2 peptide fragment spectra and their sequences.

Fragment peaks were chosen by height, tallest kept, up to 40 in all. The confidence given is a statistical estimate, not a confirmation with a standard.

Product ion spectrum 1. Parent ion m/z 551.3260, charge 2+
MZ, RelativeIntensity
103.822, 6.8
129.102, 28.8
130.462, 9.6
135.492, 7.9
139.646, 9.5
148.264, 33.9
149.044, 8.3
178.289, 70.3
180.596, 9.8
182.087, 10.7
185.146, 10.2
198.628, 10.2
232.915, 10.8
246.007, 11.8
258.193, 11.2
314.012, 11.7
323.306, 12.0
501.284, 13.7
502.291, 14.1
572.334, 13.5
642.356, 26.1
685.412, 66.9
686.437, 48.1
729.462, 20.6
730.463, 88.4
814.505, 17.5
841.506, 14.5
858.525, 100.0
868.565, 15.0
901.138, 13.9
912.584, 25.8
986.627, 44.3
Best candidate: [+42.0106]-MVKLAKAGKN
Confidence: confident
PTMs: acetylation on the N-terminus | Monoisotopic mass: 1100.6376 Da | From protein: Nucleolin (NCL, P19338) | Taxon: Homo sapiens | Precursor neutral mass: 1100.637 Da
Assigned peaks: 501.284 is z5; 572.334 is z6; 685.412 is z7; 729.462 is c6-H; 730.463 is c6; 841.506 is b8; 858.525 is c8; 912.584 is z9; 986.627 is c9

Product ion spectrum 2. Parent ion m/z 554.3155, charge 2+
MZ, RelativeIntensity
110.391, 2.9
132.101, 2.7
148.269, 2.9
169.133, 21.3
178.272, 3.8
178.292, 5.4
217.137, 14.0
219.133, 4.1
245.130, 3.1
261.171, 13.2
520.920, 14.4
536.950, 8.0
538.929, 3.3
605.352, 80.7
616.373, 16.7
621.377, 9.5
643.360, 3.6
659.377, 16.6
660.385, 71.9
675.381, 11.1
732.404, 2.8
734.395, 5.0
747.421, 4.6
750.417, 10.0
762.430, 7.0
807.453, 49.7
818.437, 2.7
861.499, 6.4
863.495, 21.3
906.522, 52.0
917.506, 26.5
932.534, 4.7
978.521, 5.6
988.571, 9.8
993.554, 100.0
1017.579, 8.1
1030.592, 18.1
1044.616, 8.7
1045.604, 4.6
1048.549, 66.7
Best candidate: LMIERFVSL
Confidence: confident
PTMs: none | Monoisotopic mass: 1106.6158 Da | Precursor neutral mass: 1106.616 Da
Assigned peaks: 132.101 is y1; 217.137 is a2; 219.133 is y2; 245.130 is b2; 605.352 is z5; 621.377 is y5; 643.360 is b5; 659.377 is c5-H; 660.385 is c5; 732.404 is y6-H2O; 734.395 is z6; 750.417 is y6; 807.453 is c6; 863.495 is y7; 906.522 is c7; 978.521 is z8; 993.554 is c8

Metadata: Species in the dataset: Homo sapiens and Severe acute respiratory syndrome coronavirus 2. HLA-A*02:01 EpiScan HEK293T cells carrying a SARS-CoV-2 proteome peptide library were sorted on surface MHC-I, expanded, and MHC-I-bound peptides were immunoprecipitated and identified by mass spectrometry. Sample details: strain: HEK293T (HLA-A*02:01 EpiScan); material: cells; genotype: expressing SARS-CoV-2 peptide library; treatment: sorted on surface MHC-I; extract: MHC-I immunoprecipitation (W6/32), acid eluted peptides. The analysis was done without digesting the sample with a protease. Fragmentation: EThcD; instrument: Orbitrap Fusion Lumos.